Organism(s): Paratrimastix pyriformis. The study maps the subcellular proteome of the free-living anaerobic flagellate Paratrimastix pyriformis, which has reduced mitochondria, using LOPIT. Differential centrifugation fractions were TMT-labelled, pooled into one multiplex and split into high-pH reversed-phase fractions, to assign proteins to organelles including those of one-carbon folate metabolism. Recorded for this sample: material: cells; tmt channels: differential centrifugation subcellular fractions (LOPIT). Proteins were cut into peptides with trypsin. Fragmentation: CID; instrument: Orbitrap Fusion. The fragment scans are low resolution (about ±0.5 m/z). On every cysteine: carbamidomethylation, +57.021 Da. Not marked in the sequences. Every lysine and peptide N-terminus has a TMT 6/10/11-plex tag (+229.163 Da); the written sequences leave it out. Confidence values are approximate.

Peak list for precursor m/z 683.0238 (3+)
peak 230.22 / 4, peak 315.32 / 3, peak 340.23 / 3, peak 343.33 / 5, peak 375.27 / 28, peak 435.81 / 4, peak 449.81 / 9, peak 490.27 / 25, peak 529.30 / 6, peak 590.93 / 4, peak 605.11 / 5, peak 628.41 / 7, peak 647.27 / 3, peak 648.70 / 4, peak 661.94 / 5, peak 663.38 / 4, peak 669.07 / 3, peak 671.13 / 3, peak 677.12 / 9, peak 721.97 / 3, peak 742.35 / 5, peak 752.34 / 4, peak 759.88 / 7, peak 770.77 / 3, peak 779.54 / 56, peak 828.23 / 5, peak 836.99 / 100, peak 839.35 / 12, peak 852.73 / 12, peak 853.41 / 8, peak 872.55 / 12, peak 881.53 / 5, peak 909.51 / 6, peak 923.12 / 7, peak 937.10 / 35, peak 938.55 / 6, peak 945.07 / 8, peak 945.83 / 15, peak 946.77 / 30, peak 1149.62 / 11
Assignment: LWVNRPNVSFDDAER
P(correct): 0.99
Lower-ranked matches: none in contention
Chemical formula: C88[13C]4H140N25[15N]O27; Intensity explained: 76%; Precursor neutral mass: 2046.050 Da; Residues the ladder does not order: P6-N7
Ions assigned: {"a1": 315.32, "b1": 343.33, "y3": 375.27, "b5^2": 449.81, "y4": 490.27, "b2": 529.30, "b3": 628.41, "b9^2": 648.70, "prec-H2O^3": 677.12, "b10^2": 721.97, "b4": 742.35, "y6": 752.34, "y13^2": 759.88, "b11^2": 779.54, "b12^2": 836.99, "y7": 839.35, "y14^2": 852.73, "b13^2": 872.55, "b5-NH3": 881.53, "b14^2": 937.10, "y8": 938.55, "y10": 1149.62}